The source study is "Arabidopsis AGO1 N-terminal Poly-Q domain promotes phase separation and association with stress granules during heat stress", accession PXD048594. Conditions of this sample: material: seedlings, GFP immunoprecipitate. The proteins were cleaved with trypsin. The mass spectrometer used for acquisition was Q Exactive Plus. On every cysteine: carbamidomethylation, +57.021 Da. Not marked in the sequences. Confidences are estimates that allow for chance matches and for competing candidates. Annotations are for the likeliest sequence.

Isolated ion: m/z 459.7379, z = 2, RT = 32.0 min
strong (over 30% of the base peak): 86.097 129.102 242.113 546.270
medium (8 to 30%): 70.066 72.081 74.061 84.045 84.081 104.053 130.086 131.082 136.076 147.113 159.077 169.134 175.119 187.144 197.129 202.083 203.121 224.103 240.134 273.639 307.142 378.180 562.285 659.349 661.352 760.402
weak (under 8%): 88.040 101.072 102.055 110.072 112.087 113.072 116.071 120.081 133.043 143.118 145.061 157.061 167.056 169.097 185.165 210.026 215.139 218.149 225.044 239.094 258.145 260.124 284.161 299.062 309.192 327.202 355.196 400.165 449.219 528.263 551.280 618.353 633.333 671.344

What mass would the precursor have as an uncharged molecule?
917.461 Da, found by subtracting 1.00728 from the m/z and multiplying the difference by 2.

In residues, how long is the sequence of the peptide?
A total of 9 residues.

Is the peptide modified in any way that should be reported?
None to report.

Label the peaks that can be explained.
147.113 -> y(1) +K | 307.142 -> y(2) +C | 378.180 -> y(3) +A | 449.219 -> y(4) +A | 546.270 -> y(5) +P | 273.639 -> y(5)^2 | 659.349 -> y(6) +L | 760.402 -> y(7) +T | 159.077 -> b(2) +AS | 260.124 -> b(3) +T | 129.102 -> y(1)-H2O | 130.086 -> y(1)-NH3 | 242.113 -> b(3)-H2O | 355.196 -> b(4)-H2O | 131.082 -> a(2) | 169.097 -> int(PA) | 187.144 -> int(TL-CO) | 197.129 -> int(TL-H2O) | 215.139 -> int(TL) | 240.134 -> int(PAA) | 400.165 -> int(PAAC) | 70.066 -> imm P | 74.061 -> imm T | 84.081 -> imm K-NH3 | 86.097 -> imm L/I | 133.043 -> imm C(cam)

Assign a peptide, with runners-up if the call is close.
ASTLPAACK
Confidence: 0.99
Other candidates: none close

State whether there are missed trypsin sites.
Count: 0.

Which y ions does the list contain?
y1, y2, y3, y4, y5, y6 and y7.

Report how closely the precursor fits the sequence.
The mass error is -3.1 ppm, as the calculated m/z is 459.7393.

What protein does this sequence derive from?
Non-specific lipid transfer protein GPI-anchored 31 (LTPG31, Q8VYI9), residues 104 to 112; the same sequence is also encoded elsewhere (other genes: 1).